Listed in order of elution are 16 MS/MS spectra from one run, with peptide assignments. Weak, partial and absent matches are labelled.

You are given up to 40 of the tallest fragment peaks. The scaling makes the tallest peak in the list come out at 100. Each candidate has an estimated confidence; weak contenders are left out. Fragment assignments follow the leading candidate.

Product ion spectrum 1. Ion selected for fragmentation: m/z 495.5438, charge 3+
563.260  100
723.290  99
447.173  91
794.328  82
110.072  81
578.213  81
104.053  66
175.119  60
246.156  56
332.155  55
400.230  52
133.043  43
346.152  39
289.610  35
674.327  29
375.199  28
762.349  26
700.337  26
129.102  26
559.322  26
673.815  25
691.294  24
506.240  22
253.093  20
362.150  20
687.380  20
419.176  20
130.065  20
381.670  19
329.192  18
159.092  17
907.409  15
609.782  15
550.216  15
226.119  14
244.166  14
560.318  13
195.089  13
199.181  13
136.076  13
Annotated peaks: 104.053 (M immonium), 110.072 (H immonium), 195.089 (internal HG), 253.093 (b2), 289.610 (b5++), 346.152 (b6++), 362.150 (y7++), 381.670 (b7++), 419.176 (a4), 447.173 (b4), 550.216 (a5), 563.260 (y5), 578.213 (b5), 691.294 (b6), 723.290 (y7), 794.328 (y8), 907.409 (y9)
Suggested sequence: DHGHMLACGMEARG [fairly confident, 90%]
Protein's organism: Paracoccus denitrificans

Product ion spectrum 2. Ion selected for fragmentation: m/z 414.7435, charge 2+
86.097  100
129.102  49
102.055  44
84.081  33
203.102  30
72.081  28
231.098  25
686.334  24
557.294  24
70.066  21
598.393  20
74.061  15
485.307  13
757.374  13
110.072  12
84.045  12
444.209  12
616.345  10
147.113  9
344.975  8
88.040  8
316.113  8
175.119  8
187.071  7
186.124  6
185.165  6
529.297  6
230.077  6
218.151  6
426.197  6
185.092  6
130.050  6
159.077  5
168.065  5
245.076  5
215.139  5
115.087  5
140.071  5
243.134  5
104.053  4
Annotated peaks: 70.066 (P immonium), 74.061 (a1), 84.045 (E-H2O immonium), 84.081 (K-NH3 immonium), 86.097 (L/I immonium), 102.055 (E immonium), 129.102 (y1-H2O), 147.113 (y1), 203.102 (a2), 218.151 (y2), 231.098 (b2), 485.307 (y5), 598.393 (y6)
Suggested sequence: TEIGPIAK [leaning, 70%]

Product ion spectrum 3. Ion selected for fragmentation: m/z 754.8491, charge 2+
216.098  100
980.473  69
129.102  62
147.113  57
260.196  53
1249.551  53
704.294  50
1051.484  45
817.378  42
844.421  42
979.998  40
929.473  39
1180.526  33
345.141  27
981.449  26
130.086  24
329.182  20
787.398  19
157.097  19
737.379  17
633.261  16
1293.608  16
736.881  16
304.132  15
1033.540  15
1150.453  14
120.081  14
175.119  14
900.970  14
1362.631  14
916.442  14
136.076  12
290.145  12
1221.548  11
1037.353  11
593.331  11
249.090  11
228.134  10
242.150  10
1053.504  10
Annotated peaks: 136.076 (Y immonium), 216.098 (b2), 290.145 (y2), 329.182 (b3), 633.261 (y5), 704.294 (y6), 787.398 (b7-H2O), 817.378 (y7), 1051.484 (y9), 1180.526 (y10), 1293.608 (y11)
Suggested sequence: TNLEAYIANNDRD [confident, 99%]
PTMs: none
Chemical formula: C62H97N19O25
Calculated mass: 1507.6903 Da
Protein's organism: Paracoccus denitrificans

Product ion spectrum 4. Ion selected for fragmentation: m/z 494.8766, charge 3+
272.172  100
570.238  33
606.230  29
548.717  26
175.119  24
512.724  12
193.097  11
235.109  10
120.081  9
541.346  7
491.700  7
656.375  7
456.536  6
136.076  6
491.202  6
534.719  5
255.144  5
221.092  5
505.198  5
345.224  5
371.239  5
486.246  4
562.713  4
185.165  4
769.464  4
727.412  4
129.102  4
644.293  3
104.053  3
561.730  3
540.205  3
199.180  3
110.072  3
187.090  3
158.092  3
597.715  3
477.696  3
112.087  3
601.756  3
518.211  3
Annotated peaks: none
Suggested sequence: unassigned

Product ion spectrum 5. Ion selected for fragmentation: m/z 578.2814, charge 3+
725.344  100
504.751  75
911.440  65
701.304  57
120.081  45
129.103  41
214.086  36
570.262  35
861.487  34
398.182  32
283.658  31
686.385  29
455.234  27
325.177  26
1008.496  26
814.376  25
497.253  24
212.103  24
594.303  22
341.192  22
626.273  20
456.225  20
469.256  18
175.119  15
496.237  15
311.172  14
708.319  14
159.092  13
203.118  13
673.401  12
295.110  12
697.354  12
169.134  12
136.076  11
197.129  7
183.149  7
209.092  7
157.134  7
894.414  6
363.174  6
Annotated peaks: 129.103 (y1-H2O), 159.092 (W immonium), 169.134 (a2), 197.129 (b2), 212.103 (internal PN), 311.172 (b3), 341.192 (y3), 398.182 (internal PNW), 455.234 (y4), 456.225 (y8++), 469.256 (a4), 496.237 (y9-NH3++), 497.253 (b4), 504.751 (y9++), 570.262 (y5), 594.303 (b5), 626.273 (internal PNWPM), 697.354 (a6), 701.304 (y6), 708.319 (b6-NH3), 725.344 (b6), 894.414 (y8-NH3), 911.440 (y8), 1008.496 (y9)
Suggested sequence: VPNWPMPPLMN(deam)NHGK [fairly confident, 95%]
PTMs: deamidation on N11
Chemical formula: C78H117N21O20S2
Calculated mass: 1731.8225 Da
Protein's organism: Paracoccus denitrificans

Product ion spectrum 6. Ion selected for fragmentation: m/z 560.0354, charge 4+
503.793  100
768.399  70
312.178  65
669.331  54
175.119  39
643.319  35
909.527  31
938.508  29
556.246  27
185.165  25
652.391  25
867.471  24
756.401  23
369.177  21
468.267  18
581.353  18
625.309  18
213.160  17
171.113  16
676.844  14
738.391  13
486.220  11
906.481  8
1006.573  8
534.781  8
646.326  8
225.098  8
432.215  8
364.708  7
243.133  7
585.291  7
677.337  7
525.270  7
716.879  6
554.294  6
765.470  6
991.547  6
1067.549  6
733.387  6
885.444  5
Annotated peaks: 171.113 (b2), 175.119 (y1), 185.165 (internal VI-CO), 213.160 (internal VI), 225.098 (internal SH), 243.133 (internal LE), 312.178 (y2), 525.270 (y9-H2O++), 556.246 (y4), 625.309 (b6-H2O), 643.319 (b6), 669.331 (y5), 676.844 (y12++), 738.391 (b7-H2O), 756.401 (b7), 768.399 (y6), 867.471 (y7), 885.444 (b8), 938.508 (y8), 1067.549 (y9)
Suggested sequence: GISHFTLEN(deam)GLEAVVIEDHR [fairly confident, 90%]
PTMs: deamidation on N9
Chemical formula: C98H153N27O33
Calculated mass: 2236.1124 Da
Protein's organism: Paracoccus denitrificans

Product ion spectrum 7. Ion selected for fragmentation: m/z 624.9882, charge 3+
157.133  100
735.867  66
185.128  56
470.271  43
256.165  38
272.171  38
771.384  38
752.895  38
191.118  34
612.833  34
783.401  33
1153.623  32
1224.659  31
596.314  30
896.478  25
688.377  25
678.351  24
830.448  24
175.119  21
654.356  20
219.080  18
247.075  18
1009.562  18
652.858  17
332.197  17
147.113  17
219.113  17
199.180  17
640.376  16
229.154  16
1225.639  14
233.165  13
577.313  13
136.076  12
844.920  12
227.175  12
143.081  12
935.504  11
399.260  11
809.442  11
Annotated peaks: 147.113 (y1), 157.133 (a2), 185.128 (b2), 191.118 (internal FA-CO), 199.180 (internal LI-CO), 219.080 (internal N(deam)M-CO), 219.113 (internal FA), 227.175 (internal LI), 247.075 (internal N(deam)M), 332.197 (b3), 577.313 (y10++), 612.833 (y11++), 654.356 (y5), 678.351 (y12++), 735.867 (y13++), 771.384 (y14++), 783.401 (y6), 844.920 (y15++), 896.478 (y7), 1009.562 (y8), 1153.623 (y10), 1224.659 (y11)
Suggested sequence: ALFAN(deam)MAGSLIEHEQIK [confident, 99%]
PTMs: deamidation on N5
Chemical formula: C83H133N21O26S
Calculated mass: 1871.9451 Da
Protein's organism: Paracoccus denitrificans

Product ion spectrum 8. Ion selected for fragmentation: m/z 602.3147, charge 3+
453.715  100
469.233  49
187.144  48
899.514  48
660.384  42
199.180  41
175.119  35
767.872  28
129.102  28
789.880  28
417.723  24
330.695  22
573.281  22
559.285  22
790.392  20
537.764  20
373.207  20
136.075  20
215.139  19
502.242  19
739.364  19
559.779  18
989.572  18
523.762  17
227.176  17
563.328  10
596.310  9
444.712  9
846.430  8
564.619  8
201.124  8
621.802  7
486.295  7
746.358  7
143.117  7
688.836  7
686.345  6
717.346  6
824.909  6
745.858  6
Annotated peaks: 175.119 (y1), 199.180 (a2), 227.176 (b2), 330.695 (y6++), 373.207 (internal LTTG), 486.295 (b5), 563.328 (y5), 564.619 (y17+++), 596.310 (precursor-H2O+++), 660.384 (y6), 688.836 (y14++), 739.364 (y15++), 789.880 (y16++), 846.430 (y17++), 899.514 (y9)
Suggested sequence: LLTTGGLPDPAAPGLAFR plus a calcium ion in place of two protons (+37.947 Da), site not determined [fairly confident, 90%]
Protein's organism: Paracoccus denitrificans

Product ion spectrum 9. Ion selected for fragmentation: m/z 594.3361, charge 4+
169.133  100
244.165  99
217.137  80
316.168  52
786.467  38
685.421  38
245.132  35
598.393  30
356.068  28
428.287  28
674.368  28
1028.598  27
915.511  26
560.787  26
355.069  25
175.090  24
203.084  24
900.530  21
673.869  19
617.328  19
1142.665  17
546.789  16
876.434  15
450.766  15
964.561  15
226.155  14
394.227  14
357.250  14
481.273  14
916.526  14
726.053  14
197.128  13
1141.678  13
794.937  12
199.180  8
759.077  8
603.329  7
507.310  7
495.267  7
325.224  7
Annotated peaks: 169.133 (internal PV-CO), 175.090 (internal MA-CO), 197.128 (internal PV), 203.084 (internal MA), 217.137 (a2), 226.155 (y2-H2O), 244.165 (y2), 245.132 (b2), 316.168 (b3), 325.224 (internal PVK), 357.250 (y3), 428.287 (y4), 560.787 (b10++), 598.393 (y6), 617.328 (b11++), 673.869 (b12++), 674.368 (b12++ isotope), 685.421 (y7), 786.467 (y8), 794.937 (b14++), 915.511 (y9), 964.561 (y18++), 1028.598 (y10), 1141.678 (y11)
Suggested sequence: LMAMPVKPDHILIETSGLALPK [confident, 99%]
PTMs: none
Chemical formula: C108H184N26O29S2
Calculated mass: 2373.3164 Da
Protein's organism: Paracoccus denitrificans

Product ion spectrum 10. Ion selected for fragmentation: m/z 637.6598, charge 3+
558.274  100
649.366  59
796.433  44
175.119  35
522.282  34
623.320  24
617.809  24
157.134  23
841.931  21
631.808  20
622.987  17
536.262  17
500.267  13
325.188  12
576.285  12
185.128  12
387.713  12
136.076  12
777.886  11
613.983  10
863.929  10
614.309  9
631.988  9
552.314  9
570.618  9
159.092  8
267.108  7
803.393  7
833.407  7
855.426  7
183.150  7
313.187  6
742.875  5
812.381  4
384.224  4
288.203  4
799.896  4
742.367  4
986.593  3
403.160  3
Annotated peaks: 136.076 (Y immonium), 157.134 (a2), 175.119 (y1), 185.128 (b2), 288.203 (y2), 313.187 (b3), 325.188 (y5++), 384.224 (b4), 552.314 (y4), 576.285 (y15+++), 613.983 (y16+++), 631.988 (precursor-NH3+++), 649.366 (y5), 796.433 (y6), 799.896 (y14++), 863.929 (y15++)
Suggested sequence: ALQAVLPAPTDFPYTIR plus a calcium ion in place of two protons (+37.947 Da), site not determined [fairly confident, 90%]
Protein's organism: Paracoccus denitrificans

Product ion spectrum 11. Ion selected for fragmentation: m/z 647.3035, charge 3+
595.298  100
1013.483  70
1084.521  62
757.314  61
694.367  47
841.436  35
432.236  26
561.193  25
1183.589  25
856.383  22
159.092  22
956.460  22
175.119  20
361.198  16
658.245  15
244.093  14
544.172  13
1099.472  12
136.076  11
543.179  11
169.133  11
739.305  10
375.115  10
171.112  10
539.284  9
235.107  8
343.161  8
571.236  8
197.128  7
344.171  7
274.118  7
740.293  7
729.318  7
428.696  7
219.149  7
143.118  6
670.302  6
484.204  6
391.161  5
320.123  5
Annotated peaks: 136.076 (Y immonium), 143.118 (internal VA-CO), 159.092 (W immonium), 169.133 (internal PV-CO), 171.112 (internal VA), 175.119 (y1), 197.128 (internal PV), 235.107 (internal YA), 244.093 (internal AGD), 274.118 (b2), 320.123 (internal GDF), 343.161 (internal VAGD), 344.171 (y2-NH3), 361.198 (y2), 375.115 (internal SN(deam)GD), 391.161 (internal AGDF), 432.236 (y3), 539.284 (internal PVVAGD), 543.179 (b5-H2O), 544.172 (b5-NH3), 561.193 (b5), 595.298 (y4), 658.245 (b6), 694.367 (y5), 729.318 (a7), 739.305 (b7-H2O), 740.293 (b7-NH3), 757.314 (b7), 841.436 (y6), 856.383 (b8), 956.460 (y7), 1013.483 (y8), 1084.521 (y9), 1099.472 (b11), 1183.589 (y10)
Suggested sequence: WSN(deam)GDPVVAGDFVYAWR [fairly confident, 95%]
PTMs: deamidation on N3
Chemical formula: C91H122N22O26
Calculated mass: 1938.8901 Da

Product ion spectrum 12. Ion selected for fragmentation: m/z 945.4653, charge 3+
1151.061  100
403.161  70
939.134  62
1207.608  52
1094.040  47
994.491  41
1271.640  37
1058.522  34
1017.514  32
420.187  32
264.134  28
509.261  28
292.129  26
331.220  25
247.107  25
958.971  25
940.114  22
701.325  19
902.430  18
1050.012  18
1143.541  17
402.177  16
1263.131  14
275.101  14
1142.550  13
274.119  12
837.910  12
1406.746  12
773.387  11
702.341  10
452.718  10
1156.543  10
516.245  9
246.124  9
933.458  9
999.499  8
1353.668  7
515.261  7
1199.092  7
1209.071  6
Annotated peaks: 264.134 (a2), 274.119 (b2-H2O), 275.101 (b2-NH3), 292.129 (b2), 331.220 (y2), 402.177 (b3-H2O), 403.161 (b3-NH3), 420.187 (b3), 452.718 (y7++), 509.261 (y8++), 515.261 (b4-H2O), 516.245 (b4-NH3), 701.325 (b6-NH3), 773.387 (y14++), 837.910 (y15++), 902.430 (y16++), 939.134 (precursor-H2O+++), 958.971 (y17++), 994.491 (y18++), 999.499 (y8-H2O), 1017.514 (y8), 1050.012 (y19-NH3++), 1058.522 (y19++), 1094.040 (y20++), 1142.550 (b10-NH3), 1151.061 (y21++), 1199.092 (y22-NH3++), 1207.608 (y22++), 1271.640 (y23++)
Suggested sequence: QYQINAQALEEAASALDLPEMTDRR with an M+1 precursor [confident, 99%]
PTMs: none
Chemical formula: C119H193N35O43S
Calculated mass: 2832.3712 Da
Protein's organism: Paracoccus denitrificans

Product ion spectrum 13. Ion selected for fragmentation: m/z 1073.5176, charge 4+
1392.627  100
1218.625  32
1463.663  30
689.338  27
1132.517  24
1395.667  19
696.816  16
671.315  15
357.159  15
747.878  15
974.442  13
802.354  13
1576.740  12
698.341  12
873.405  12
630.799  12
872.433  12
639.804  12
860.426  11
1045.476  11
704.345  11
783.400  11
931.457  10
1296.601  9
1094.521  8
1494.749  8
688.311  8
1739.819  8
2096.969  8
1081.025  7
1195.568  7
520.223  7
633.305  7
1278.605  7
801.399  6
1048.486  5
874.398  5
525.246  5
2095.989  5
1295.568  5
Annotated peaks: 357.159 (internal PMQ), 520.223 (internal PMQY), 633.305 (internal PMQYL), 639.804 (b12-H2O++), 671.315 (y5), 688.311 (y12-NH3++), 689.338 (b13-H2O++), 696.816 (y12++), 698.341 (b13++), 704.345 (internal PMQYLA), 747.878 (b14++), 783.400 (b15++), 802.354 (y6), 860.426 (b8), 873.405 (y7), 931.457 (b9), 974.442 (y8), 1045.476 (y9), 1048.486 (y18++), 1094.521 (b10), 1132.517 (y10), 1195.568 (b11), 1278.605 (b12-H2O), 1295.568 (y11), 1296.601 (b12), 1392.627 (y12), 1395.667 (b13), 1463.663 (y13), 1494.749 (b14), 1576.740 (y14), 1739.819 (y15), 2095.989 (y18)
Suggested sequence: KLEETGAMAYTTVVAATASDP(ox)APMQYLAPYSATAMGEYFR with an M+1 precursor [tentative, 50%]; else KLEETGAMAYTTVVAATASDPAPM(ox)QYLAPYSATAMGEYFR with an M+1 precursor [doubtful, 30%]
Protein's organism: Paracoccus denitrificans

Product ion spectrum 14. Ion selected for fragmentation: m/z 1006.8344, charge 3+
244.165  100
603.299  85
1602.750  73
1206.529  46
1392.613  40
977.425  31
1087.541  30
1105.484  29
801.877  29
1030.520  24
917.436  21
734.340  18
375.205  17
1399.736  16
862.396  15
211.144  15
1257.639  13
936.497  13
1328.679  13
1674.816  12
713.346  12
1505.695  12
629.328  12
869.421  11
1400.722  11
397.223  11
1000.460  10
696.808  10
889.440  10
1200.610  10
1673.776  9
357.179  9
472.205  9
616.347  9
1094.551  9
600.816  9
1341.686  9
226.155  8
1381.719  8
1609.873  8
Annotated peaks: 226.155 (y2-H2O), 244.165 (y2), 357.179 (b4), 375.205 (y3), 472.205 (b5), 603.299 (y5), 696.808 (y11++), 713.346 (b8), 734.340 (y6), 862.396 (y7), 889.440 (a10), 917.436 (b10), 977.425 (y8), 1030.520 (b11), 1087.541 (b12), 1105.484 (y9), 1206.529 (y10), 1257.639 (b14), 1328.679 (b15), 1381.719 (b16-H2O), 1392.613 (y11), 1505.695 (y12)
Suggested sequence: AVADDLGAGFIGLGAAP(ox)IWTQDQMPMMPK with an M+1 precursor [fairly confident, 90%]
PTMs: oxidation on P17
Chemical formula: C134H209N33O40S3
Calculated mass: 3016.4497 Da
Protein's organism: Paracoccus denitrificans

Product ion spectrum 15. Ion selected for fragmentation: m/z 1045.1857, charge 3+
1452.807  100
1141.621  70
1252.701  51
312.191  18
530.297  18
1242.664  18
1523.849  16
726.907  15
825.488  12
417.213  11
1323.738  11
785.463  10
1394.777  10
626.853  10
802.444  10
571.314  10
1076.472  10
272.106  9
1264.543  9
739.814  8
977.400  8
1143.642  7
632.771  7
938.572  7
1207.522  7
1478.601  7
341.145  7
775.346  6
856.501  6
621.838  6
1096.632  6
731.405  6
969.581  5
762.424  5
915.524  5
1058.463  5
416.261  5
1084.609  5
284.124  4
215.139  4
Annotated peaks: 215.139 (internal TL), 312.191 (internal PLT), 417.213 (internal MTLA), 571.314 (y11++), 621.838 (y12++), 726.907 (y14++), 731.405 (y7), 762.424 (y15++), 775.346 (b8), 802.444 (y8), 915.524 (y9), 977.400 (b10), 1058.463 (b11-H2O), 1076.472 (b11), 1141.621 (y11), 1207.522 (b12), 1242.664 (y12), 1264.543 (b13), 1452.807 (y14), 1478.601 (b15-H2O), 1523.849 (y15)
Suggested sequence: VSSAEETASDVMGMTLAPLTPEIAAELGVSR with an M+1 precursor [fairly confident, 90%]
PTMs: none
Chemical formula: C132H222N34O49S2
Calculated mass: 3131.5366 Da
Protein's organism: Paracoccus denitrificans

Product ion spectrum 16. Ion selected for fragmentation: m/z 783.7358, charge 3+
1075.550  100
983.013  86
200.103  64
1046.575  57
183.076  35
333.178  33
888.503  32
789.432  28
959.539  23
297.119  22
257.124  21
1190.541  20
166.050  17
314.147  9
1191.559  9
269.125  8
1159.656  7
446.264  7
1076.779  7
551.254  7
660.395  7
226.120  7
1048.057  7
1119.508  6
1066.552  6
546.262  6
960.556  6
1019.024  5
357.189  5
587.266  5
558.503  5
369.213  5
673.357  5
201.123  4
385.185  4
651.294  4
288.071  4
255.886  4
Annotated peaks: 183.076 (b2-NH3), 200.103 (b2), 201.123 (internal SL), 226.120 (internal GAP), 257.124 (b3), 297.119 (b4-NH3), 314.147 (b4), 333.178 (y3), 357.189 (a5), 369.213 (internal APSL), 385.185 (b5), 446.264 (y4), 551.254 (b7-H2O), 660.395 (y6), 789.432 (y7), 888.503 (y8), 959.539 (y9), 983.013 (y20++), 1046.575 (y10), 1066.552 (y23-H2O++), 1075.550 (y23++), 1119.508 (b13), 1159.656 (y11), 1190.541 (b14)
Suggested sequence: AQGGAPSLAAADSAISAVETLIGEK with a sodium ion in place of a proton (+21.982 Da); the site is not settled [fairly confident, 90%]
Protein's organism: Paracoccus denitrificans

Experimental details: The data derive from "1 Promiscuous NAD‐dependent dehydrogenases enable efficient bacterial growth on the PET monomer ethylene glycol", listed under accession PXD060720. The sample comes from Paracoccus denitrificans SD1. The study asks which enzymes let Paracoccus denitrificans grow on the PET monomer ethylene glycol. Label-free whole-cell proteomics compared cells grown on ethylene glycol with cells grown on glyoxylate, and also profiled laboratory-evolved strains grown on ethylene glycol. The sample: material: cells. Protease used: trypsin. Peptides were fragmented with HCD and the spectra were recorded on Orbitrap Exploris 480.